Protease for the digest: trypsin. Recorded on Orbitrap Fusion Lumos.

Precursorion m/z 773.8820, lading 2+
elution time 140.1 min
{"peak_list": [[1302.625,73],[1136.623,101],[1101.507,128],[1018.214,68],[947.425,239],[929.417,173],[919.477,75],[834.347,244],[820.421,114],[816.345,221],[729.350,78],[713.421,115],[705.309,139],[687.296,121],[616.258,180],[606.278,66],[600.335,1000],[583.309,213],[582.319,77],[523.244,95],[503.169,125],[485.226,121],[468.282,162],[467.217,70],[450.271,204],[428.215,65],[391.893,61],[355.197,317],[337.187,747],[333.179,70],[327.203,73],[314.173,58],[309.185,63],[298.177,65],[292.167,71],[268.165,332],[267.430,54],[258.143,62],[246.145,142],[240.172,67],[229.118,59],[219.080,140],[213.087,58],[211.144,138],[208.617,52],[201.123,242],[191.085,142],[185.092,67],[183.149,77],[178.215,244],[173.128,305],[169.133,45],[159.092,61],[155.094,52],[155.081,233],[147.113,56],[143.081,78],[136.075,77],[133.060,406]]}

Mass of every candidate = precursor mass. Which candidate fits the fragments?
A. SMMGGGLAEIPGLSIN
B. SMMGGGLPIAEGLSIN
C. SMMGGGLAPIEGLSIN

Candidate A, SMMGGGLAEIPGLSIN.

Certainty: very strong, 99%
Assigned peaks:
133.060 → y1
155.081 → int PG
173.128 → int LS-CO
183.149 → int IP-CO
191.085 → a2
201.123 → int LS
211.144 → int IP
219.080 → b2
229.118 → y2-NH3
246.145 → y2
258.143 → int GLS
268.165 → int IPG
314.173 → int LAE
333.179 → y3
355.197 → int PGLS
468.282 → int PGLSI
503.169 → b6-H2O
582.319 → y6-H2O
583.309 → y6-NH3
600.335 → y6
616.258 → b7-H2O
687.296 → b8-H2O
705.309 → b8
713.421 → y7
816.345 → b9-H2O
834.347 → b9
929.417 → b10-H2O
947.425 → b10
1101.507 → b12